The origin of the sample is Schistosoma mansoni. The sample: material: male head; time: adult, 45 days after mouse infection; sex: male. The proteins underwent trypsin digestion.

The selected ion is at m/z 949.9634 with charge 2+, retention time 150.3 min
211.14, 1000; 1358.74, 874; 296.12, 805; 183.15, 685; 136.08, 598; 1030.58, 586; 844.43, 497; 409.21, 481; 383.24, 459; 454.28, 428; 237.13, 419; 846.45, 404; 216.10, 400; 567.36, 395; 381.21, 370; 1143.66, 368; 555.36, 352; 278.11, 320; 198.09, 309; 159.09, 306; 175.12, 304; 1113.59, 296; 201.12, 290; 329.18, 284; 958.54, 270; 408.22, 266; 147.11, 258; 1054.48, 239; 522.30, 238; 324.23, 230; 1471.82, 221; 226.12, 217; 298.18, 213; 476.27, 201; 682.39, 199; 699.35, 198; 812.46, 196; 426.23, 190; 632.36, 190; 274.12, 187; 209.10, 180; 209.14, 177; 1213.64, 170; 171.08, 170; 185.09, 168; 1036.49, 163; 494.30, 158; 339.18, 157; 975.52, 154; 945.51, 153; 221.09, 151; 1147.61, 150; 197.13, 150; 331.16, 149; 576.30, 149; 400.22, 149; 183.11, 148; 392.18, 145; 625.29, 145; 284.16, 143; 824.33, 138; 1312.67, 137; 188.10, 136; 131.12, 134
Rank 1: LC[Carbamidomethyl]SDYGVLFPDGVSLEK
Confidence: 90%
Other possibilities: none in contention
Chemical formula: C85H131N19O28S
Error: -0.5 ppm
Cleavages seen: 5 of 16
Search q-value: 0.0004
Measured neutral mass: 1897.912 Da
Order not fixed by the main ion series: L1-C2, S3-F9, P10-D11, G12-V13, S14-E16
Peak annotations:
  136.08 imm Y
  147.11 y1
  274.12 b2
  476.27 y4
  632.36 y6
  844.43 y8
Apparently also in the isolation window: QSPLISQLALYDIAHVK, 2+, precursor 948.53. Ions: b2 216.10, y3 383.24, b4 426.23, y4 454.28, y5 567.36